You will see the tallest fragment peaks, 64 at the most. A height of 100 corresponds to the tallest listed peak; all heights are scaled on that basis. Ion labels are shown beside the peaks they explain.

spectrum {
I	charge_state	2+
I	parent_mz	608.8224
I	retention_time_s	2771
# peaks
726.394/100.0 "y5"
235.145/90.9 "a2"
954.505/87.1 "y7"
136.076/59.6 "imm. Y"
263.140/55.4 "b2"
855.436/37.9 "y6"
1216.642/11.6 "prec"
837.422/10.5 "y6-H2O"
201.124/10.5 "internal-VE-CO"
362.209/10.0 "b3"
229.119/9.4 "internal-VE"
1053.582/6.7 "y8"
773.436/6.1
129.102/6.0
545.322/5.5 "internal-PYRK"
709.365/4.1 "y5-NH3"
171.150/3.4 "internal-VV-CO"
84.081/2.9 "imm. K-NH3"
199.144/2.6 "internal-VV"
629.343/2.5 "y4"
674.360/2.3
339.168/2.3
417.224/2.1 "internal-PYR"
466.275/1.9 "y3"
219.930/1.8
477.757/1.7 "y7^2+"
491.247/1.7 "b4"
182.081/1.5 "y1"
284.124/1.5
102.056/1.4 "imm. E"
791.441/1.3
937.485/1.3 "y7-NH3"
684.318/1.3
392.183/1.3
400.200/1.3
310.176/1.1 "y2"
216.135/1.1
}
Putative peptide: YVVEPYRKY
Conf.: 99%
Next best: none found
Formula: C59H85N13O15; Calculated mass: 1215.6288 Da; Intensity explained: 95%; Cleavages seen: 8 of 8; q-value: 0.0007; Organism: Homo sapiens

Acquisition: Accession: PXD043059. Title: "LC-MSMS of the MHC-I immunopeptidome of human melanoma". The biological source of the sample is Homo sapiens. Tissue or cell lysis in CHAPS buffer, MHC I immunoprecipitation with W6/32 antibody beads, acid elution, C18 stage-tip peptide isolation; nanoLC-MS/MS on Orbitrap (Q Exactive HF / HF-X), positive mode, data-dependent acquisition. Sample conditions: extract: MHC class I immunoprecipitated peptides. No protease was added before measurement.